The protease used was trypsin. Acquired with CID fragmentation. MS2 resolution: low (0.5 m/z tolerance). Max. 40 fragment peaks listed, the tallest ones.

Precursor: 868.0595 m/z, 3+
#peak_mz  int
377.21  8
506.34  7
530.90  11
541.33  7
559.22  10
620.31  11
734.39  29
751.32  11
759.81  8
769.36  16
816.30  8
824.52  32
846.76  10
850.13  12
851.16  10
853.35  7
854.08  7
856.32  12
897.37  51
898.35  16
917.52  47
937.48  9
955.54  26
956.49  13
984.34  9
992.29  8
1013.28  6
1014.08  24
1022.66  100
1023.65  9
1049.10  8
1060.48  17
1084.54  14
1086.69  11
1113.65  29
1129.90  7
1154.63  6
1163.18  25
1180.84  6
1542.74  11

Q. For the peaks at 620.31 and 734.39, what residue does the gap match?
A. Subtraction gives 114.08, which matches the residue mass of asparagine (N) (114.04).

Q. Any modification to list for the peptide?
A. None.

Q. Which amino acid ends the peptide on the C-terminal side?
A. That is lysine (K).

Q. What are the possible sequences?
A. ELTSQPIWEVDDEYYNNEVMK
Confidence: 99%

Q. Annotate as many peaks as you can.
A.
- 377.21: y3
- 506.34: y4
- 620.31: y5
- 734.39: y6
- 897.37: y7
- 1060.48: y8
- 530.90: y8++
- 759.81: y12++
- 824.52: y13++
- 917.52: y14++
- 1022.66: y16++
- 1086.69: y17++
- 1129.90: y18++
- 1180.84: y19++
- 559.22: b5
- 769.36: b7
- 955.54: b8
- 1084.54: b9
- 1542.74: b13
- 853.35: b14++
- 992.29: b16++
- 1049.10: b17++
- 1113.65: b18++
- 1163.18: b19++
- 541.33: b5-H2O
- 937.48: b8-H2O
- 898.35: y7 iso1
- 956.49: b8 iso1

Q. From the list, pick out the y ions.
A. y3, y4, y5, y6, y7, y8, y12, y13, y14, y16, y17, y18 and y19.

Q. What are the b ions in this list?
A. b5, b7, b8, b9, b13, b14, b16, b17, b18 and b19.

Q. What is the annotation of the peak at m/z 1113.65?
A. m/z 1113.65 is labelled b18++, which refers to the first 18 residues (ELTSQPIWEVDDEYYNNE), charge 2+.